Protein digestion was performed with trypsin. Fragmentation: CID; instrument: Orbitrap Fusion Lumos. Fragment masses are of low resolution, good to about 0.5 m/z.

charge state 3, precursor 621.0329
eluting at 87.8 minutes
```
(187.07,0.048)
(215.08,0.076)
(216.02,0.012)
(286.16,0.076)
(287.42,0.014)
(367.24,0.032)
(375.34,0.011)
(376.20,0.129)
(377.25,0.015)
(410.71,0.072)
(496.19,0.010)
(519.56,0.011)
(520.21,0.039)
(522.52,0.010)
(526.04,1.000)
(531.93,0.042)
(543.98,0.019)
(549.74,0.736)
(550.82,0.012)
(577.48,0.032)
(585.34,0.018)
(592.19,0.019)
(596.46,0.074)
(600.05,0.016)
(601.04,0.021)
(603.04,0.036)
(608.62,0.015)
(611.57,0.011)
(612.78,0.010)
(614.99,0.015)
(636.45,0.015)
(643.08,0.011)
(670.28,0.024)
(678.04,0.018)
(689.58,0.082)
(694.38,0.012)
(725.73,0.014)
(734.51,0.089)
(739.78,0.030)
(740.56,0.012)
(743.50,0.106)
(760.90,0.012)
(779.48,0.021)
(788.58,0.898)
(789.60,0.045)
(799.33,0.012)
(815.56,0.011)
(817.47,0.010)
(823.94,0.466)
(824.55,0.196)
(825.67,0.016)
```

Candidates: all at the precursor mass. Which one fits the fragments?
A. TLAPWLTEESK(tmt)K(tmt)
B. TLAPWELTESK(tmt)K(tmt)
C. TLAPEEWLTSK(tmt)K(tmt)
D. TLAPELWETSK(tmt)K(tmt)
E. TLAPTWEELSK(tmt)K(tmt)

E = TLAPTWEELSK(tmt)K(tmt). Tally of matched b and y ions: 9 for A, 10 for B, 9 for C, 10 for D and 14 for E.

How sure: 0.99
Assignments: [(187.07, "a2"), (215.08, "b2"), (286.16, "b3"), (367.24, "y2(2+)"), (376.20, "y1"), (377.25, "y1+i"), (410.71, "y3(2+)"), (526.04, "y9(3+)"), (531.93, "y5(2+)"), (549.74, "y10(3+)"), (596.46, "y6(2+)"), (670.28, "b6"), (689.58, "y7(2+)"), (734.51, "b11-18(2+)"), (739.78, "y8(2+)"), (743.50, "b11(2+)"), (779.48, "y9-18(2+)"), (788.58, "y9(2+)"), (823.94, "y10(2+)")]